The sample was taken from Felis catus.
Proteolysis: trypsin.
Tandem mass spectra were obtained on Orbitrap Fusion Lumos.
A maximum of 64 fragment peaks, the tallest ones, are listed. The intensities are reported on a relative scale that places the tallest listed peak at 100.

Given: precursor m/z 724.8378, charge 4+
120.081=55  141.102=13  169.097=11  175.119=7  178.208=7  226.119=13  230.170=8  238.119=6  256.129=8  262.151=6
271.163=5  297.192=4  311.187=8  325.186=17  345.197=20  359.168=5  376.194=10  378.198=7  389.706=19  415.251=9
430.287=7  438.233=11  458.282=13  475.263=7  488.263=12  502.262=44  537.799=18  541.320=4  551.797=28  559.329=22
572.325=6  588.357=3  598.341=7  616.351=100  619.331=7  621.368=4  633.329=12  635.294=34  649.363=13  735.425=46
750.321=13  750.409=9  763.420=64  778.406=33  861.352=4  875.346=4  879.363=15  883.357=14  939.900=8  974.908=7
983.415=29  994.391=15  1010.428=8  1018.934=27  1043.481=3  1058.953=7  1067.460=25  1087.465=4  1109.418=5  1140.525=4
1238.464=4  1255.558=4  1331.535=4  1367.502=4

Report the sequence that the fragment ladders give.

Charge 4+ and m/z 724.8378 put the neutral mass of the precursor at 2895.322 Da.

The y-ion series, read from the C-terminus, with a start of 19.018 (water plus a proton):
y1 175.119: +156.101 = R
y2 262.151: +87.032 = S
y3 376.194: +114.043 = N
y4 475.263: +99.069 = V
y5 635.294: +160.031 = C(+57.02)
y6 750.321: +115.027 = D
y7 879.363: +129.042 = E
y8 994.391: +115.028 = D
y9 1109.418: +115.027 = D
y10 1238.464: +129.046 = E
y11 1367.502: +129.038 = E
Difference between MH+ and the last y ion: 1528.83 = a gap of unknown composition

b series | from N-terminus | start H+ (1.007):
b1 345.197: +344.190 = D with the terminal +229.16
b2 458.282: +113.085 = L/I
b3 559.329: +101.047 = T
b4 616.351: +57.022 = G
b5 763.420: +147.069 = F

The complement of y 1367.502 lies 766.41 from b 763.420: a gap of unknown composition

That gives (+229.16)-DLTGF[gap 766.41]EEDDEDC(+57.02)VNSR; these steps do not settle the rest. L stands for leucine or isoleucine, which have the same mass.

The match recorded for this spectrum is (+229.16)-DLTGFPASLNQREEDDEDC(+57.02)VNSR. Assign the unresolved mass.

The gap of 766.41 is PASLNQR, calculated 766.409.
Total: 2895.314 Da calculated, 2895.322 Da from the precursor.

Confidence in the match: 99%
Ion assignments: 616.351 (b4) | 763.420 (b5) | 120.081 (immonium F) | 735.425 (a5) | 635.294 (y5) | 983.415 (y16(2+)) | 1018.934 (y17(2+)) | 1067.460 (y18(2+)) | 559.329 (b3) | 345.197 (b1) | 879.363 (y7) | 994.391 (y8) | 883.357 (y14(2+)) | 141.102 (int(PA-CO)) | 750.321 (y6) | 458.282 (b2) | 169.097 (int(PA)) | 376.194 (y3) | 256.129 (int(PAS)) | 230.170 (tag ion) | 1010.428 (y17-NH3(2+)) | 939.900 (y15(2+)) | 475.263 (y4) | 974.908 (y16-NH3(2+)) | 430.287 (a2) | 1058.953 (y18-NH3(2+)) | 598.341 (b4-H2O) | 175.119 (y1) | 238.119 (int(PAS-H2O)) | 262.151 (y2) | 359.168 (y3-NH3) | 1109.418 (y9) | 1367.502 (y11) | 541.320 (b3-H2O) | 861.352 (y7-H2O) | 1238.464 (y10) | 588.357 (a4)